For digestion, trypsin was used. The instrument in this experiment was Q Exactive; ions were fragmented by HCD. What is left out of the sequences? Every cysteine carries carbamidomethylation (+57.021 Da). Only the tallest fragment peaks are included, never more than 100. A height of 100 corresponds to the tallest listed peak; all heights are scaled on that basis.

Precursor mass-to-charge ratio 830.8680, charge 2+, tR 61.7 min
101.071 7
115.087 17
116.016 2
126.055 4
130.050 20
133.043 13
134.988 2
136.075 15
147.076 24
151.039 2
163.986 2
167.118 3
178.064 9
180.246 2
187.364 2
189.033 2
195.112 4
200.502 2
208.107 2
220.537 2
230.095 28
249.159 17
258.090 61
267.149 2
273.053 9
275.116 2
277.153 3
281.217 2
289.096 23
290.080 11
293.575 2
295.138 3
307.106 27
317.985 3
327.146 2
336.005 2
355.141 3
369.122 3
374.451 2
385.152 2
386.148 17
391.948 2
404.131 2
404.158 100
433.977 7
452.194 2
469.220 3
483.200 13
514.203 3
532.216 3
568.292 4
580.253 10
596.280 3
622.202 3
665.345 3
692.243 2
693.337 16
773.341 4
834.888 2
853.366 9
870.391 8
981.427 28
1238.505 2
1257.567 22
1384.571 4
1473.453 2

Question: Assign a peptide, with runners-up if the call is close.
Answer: YIPPPCQICQPCQ
Estimated confidence: 99%

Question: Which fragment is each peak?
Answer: 101.07 Imm-Q; 130.05 y1-17; 133.04 Imm-C(cam); 136.08 Imm-Y; 147.08 y1; 167.12 internal PP-28; 195.11 internal PP; 230.10 internal PC-28; 249.16 a2; 258.09 internal PC; 277.15 b2; 289.10 y2-18; 290.08 y2-17; 307.11 y2; 355.14 internal PPC; 386.15 y3-18; 404.16 y3; 452.19 internal PPPC; 483.20 internal PPCQ; 514.20 y4-18; 532.22 y4; 580.25 internal PPPCQ; 596.28 internal PPCQI; 692.24 y5; 693.34 internal PPPCQI; 1257.57 b10; 1384.57 y11

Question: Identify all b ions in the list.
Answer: b2 and b10.